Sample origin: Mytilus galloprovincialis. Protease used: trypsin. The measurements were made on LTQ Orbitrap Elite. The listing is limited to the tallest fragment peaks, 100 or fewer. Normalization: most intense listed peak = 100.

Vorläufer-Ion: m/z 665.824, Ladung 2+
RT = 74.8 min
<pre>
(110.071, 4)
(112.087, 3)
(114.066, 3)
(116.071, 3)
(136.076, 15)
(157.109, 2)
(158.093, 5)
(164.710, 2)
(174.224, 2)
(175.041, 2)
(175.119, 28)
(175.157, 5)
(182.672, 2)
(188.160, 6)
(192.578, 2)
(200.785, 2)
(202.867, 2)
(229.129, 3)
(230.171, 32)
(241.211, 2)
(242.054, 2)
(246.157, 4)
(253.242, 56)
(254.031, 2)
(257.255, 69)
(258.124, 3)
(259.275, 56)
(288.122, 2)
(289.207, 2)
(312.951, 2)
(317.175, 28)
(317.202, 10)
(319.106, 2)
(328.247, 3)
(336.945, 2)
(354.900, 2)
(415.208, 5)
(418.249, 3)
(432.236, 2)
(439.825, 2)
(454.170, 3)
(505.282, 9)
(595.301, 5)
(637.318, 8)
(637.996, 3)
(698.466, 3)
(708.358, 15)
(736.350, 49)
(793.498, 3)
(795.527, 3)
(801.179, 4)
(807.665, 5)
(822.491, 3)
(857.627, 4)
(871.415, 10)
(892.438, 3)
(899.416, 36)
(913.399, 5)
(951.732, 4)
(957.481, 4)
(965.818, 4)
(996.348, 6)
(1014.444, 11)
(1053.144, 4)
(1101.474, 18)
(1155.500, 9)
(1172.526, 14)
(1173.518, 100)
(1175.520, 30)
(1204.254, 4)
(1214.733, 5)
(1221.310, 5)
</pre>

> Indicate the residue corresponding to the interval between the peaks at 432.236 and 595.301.
A residue mass of 163.063, that of tyrosine (Y), matches the observed gap of 163.065.

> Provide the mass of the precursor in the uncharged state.
A neutral mass of 1329.633 Da follows from (m/z − 1.00728) × 2.

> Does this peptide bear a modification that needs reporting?
Yes; a TMT 6/10/11-plex tag on the N-terminus and carbamidomethylation on C4.

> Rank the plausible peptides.
[TMT6plex]-STSC[Carbamidomethyl]AYWAR
Estimated probability: 99%
Other contenders: none

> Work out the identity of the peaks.
175.119 y1
246.157 y2
432.236 y3
595.301 y4
913.399 y7
1014.444 y8
317.202 b1
418.249 b2
505.282 b3
736.350 b5
899.416 b6
157.109 y1-H2O
158.093 y1-NH3
229.129 y2-NH3
415.208 y3-NH3
289.207 a1
708.358 a5
871.415 a6
319.106 internal SC[Carbamidomethyl]A
112.087 imm R-NH3
136.076 imm Y
230.171 intact tag

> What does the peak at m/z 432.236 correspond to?
Peak m/z 432.236 -> y3: the last 3 residues (WAR), charge 1+.

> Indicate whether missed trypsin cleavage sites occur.
There are none.

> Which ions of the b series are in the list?
b1, b2, b3, b5 and b6.